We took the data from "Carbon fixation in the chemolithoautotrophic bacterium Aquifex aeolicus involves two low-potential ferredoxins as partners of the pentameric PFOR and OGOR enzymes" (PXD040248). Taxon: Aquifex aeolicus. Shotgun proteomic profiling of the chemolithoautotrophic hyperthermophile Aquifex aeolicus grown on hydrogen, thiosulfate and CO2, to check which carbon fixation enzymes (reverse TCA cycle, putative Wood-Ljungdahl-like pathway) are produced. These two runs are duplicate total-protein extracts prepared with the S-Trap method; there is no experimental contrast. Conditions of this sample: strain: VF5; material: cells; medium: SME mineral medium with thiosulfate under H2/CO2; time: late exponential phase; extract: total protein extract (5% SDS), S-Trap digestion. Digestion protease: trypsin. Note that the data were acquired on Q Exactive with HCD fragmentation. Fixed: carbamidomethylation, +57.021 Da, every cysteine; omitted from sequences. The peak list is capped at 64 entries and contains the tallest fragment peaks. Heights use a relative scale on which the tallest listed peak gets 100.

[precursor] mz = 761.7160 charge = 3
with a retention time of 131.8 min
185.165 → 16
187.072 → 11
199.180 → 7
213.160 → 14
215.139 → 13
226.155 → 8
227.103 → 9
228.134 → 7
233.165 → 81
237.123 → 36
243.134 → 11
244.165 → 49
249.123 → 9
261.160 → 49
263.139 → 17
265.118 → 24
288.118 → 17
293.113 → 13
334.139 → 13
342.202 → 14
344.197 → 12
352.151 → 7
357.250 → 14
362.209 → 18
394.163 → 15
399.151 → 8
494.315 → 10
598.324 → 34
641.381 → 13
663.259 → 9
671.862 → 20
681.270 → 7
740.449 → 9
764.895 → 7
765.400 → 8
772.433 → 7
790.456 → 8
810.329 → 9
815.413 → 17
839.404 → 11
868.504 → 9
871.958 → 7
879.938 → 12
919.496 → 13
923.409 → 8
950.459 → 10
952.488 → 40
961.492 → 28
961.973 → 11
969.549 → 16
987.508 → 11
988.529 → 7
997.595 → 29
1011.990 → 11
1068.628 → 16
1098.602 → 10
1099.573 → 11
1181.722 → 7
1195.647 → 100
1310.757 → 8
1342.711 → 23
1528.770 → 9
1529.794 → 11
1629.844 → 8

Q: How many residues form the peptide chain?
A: 19 residues long.

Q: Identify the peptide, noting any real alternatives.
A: IFTYETGEFPETQVFHLPK
Confidence in the match: 0.99

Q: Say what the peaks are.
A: 1195.647 [y10] | 233.165 [a2] | 244.165 [y2] | 261.160 [b2] | 237.123 [int TY-CO] | 598.324 [y10²⁺] | 265.118 [int TY] | 1342.711 [y11] | 671.862 [y11²⁺] | 362.209 [b3] | 288.118 [int ETG] | 815.413 [y14²⁺] | 969.549 [y8] | 394.163 [int TYE] | 357.250 [y3] | 334.139 [int GEF] | 641.381 [y5] | 293.113 [int YE] | 344.197 [b3-H2O] | 879.938 [y15²⁺] | 187.072 [int GE] | 1011.990 [y17²⁺] | 494.315 [y4] | 1098.602 [y9] | 249.123 [int FT] | 1528.770 [y13] | 740.449 [y6] | 227.103 [int PE] | 868.504 [y7] | 765.400 [y13²⁺ M+1] | 1629.844 [y14] | 226.155 [y2-H2O] | 923.409 [b8-H2O] | 764.895 [y13²⁺] | 228.134 [int QV]

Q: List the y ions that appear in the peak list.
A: y2, y3, y4, y5, y6, y7, y8, y9, y10, y11, y13, y14, y15 and y17.

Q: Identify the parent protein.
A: DMSO reductase chain B (dmsB1, O67279), residues 53 to 71.